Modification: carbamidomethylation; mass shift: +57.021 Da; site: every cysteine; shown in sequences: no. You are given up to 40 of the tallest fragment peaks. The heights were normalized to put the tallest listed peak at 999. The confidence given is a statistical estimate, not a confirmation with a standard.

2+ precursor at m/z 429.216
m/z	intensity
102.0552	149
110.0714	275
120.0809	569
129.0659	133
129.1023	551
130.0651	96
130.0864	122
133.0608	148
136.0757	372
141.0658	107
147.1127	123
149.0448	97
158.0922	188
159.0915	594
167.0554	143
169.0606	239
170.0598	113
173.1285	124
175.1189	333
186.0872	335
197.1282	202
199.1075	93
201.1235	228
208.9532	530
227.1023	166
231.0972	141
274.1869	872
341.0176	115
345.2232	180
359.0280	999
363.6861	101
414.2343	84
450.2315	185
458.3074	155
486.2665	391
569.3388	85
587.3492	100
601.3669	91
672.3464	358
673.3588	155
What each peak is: 175.1189 -> y1 +R | 274.1869 -> y2 +V | 486.2665 -> y4 +PD | 672.3464 -> y5 +W | 186.0872 -> b2 +GQ | 169.0606 -> b2-NH3 | 158.0922 -> a2 | 159.0915 -> imm. W
What it could be:
1) GQWPDVR (probable, 95%)
Modified residues: none | Monoisotopic mass: 856.4192 Da | Backbone bonds with an ion: 4 of 6 | Source protein: Junctional cadherin 5-associated protein (JCAD, Q9P266) | Measured neutral mass: 856.417 Da | Residues whose order the peaks leave open: G1-Q2, P4-D5

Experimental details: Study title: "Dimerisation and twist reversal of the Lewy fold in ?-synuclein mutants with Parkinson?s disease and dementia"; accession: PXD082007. Sampled organism(s): Homo sapiens. Experimental condition: material: brain; extract: sarkosyl-insoluble fraction; clinical group: Parkinson's disease; method: label-free LC-MS/MS, Q Exactive Plus. Proteolytic enzyme: trypsin. Fragmentation used: HCD.